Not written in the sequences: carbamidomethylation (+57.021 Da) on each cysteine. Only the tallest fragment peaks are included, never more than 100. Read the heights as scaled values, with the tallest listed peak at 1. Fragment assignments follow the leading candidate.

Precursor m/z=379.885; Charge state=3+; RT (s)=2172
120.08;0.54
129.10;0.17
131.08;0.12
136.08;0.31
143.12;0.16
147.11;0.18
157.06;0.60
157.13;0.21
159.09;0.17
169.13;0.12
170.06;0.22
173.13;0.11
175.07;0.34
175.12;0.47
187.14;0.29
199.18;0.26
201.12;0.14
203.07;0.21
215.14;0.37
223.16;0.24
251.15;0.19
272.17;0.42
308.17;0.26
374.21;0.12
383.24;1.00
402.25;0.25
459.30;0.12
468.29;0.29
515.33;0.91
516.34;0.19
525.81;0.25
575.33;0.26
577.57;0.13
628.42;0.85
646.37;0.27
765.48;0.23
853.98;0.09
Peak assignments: y1 = 175.12 | y3 = 402.25 | y4 = 515.33 | y5 = 628.42 | y6 = 765.48 | y6 2+ = 383.24 | y8 2+ = 468.29 | y9 2+ = 525.81 | b2 = 203.07 | a2 = 175.07 | prec-NH3 3+ = 374.21 | IH-CO internal = 223.16 | IH internal = 251.15 | GIH internal = 308.17
Sequence: SDGIHIINLR
Confidence: high
PTMs: none | Matched intensity: 51% | Bonds covered: 7 of 9 | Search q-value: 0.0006 | Neutral mass: 1136.633 Da | Residues whose order the peaks leave open: G3-I4, N8-L9

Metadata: The sample: organism: Turritopsis sp; material: cyst; treatment: mechanical injury. Proteins were digested with trypsin. Fragmentation by HCD; spectra measured on LTQ Orbitrap.